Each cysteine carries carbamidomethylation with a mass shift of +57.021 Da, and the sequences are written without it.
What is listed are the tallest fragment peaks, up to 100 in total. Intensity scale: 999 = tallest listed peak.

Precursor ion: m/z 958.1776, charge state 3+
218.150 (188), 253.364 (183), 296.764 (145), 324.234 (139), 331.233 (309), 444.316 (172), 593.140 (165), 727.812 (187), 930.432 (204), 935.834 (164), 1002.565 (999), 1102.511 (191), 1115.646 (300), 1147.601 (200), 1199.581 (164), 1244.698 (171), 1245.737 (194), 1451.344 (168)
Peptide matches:
1. AAYSFYNISTSTPLIQLMQDALILAK (60%)
2. another sequence or form (40%)
Measured neutral mass: 2871.511 Da
Ion assignments:
| m/z | ion |
|---|---|
| 1002.565 | y9 |
| 331.233 | y3 |
| 1115.646 | y10 |
| 930.432 | b8 |
| 218.150 | y2 |
| 444.316 | y4 |

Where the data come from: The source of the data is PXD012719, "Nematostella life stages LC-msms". The sample analysed here came from Nematostella vectensis. Digestion protease: trypsin. Instrument | Q Exactive. Fragments with a clear isotope pattern were recalculated as singly charged ions.